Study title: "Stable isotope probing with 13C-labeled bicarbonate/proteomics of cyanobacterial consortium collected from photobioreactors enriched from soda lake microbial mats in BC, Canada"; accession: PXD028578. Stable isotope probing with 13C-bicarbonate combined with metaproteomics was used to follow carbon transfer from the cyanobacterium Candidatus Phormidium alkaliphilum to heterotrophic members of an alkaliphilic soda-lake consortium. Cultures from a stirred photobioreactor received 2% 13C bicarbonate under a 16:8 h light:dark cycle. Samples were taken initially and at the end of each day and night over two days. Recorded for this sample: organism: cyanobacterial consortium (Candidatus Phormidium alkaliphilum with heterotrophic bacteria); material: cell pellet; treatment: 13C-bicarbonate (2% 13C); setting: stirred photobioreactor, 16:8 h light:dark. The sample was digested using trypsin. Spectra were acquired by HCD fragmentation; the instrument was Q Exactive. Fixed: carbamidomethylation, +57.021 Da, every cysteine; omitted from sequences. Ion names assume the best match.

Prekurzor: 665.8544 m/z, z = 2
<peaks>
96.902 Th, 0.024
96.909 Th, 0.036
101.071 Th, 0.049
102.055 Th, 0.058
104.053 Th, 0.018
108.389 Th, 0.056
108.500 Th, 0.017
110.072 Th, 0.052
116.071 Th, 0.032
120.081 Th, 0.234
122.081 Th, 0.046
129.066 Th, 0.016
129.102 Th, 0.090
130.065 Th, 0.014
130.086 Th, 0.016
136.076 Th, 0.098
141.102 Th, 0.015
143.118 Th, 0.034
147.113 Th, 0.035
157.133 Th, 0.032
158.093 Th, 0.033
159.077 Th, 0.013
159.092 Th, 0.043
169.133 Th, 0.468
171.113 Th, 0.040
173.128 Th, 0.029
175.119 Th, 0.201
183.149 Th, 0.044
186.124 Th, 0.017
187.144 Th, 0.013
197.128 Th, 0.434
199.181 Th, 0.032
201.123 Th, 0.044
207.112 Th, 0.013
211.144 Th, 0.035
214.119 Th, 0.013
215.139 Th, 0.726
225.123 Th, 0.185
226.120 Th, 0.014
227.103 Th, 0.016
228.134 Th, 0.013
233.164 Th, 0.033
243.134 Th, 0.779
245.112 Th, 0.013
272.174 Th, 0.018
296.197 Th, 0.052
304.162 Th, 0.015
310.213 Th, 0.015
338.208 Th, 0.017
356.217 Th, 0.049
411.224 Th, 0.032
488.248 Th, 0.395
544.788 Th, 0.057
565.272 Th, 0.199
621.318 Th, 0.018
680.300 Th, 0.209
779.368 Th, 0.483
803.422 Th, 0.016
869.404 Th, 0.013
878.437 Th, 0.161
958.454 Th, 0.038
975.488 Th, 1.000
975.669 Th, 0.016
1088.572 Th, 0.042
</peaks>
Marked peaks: 175.12 y1 +R, 304.16 y2 +E, 565.27 y4 +NF, 680.30 y5 +D, 779.37 y6 +V, 878.44 y7 +V, 975.49 y8 +P, 488.25 y8++, 1088.57 y9 +L, 544.79 y9++, 243.13 b2 +EL, 356.22 b3 +L, 158.09 y1-NH3, 958.45 y8-NH3, 225.12 b2-H2O, 338.21 b3-H2O, 102.06 a1, 215.14 a2, 169.13 internal PV-CO, 183.15 internal LP-CO, 197.13 internal PV, 211.14 internal LP, 296.20 internal PVV, 310.21 internal LPV, 411.22 internal PVVD, 120.08 Imm-F
Proposed sequence: ELLPVVDNFER
Confidence: 99%
Alternative assignments: none close
Mods: none | Elemental formula: C60H95N15O19 | Calculated monoisotopic mass: 1329.6929 Da | Precursor mass error: +1.0 ppm | Matched intensity: 84% | Bonds covered: 8 of 10 | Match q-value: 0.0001 | Observed mass: 1329.694 Da | Order not shown by the fragments: E1-L2, N8-F9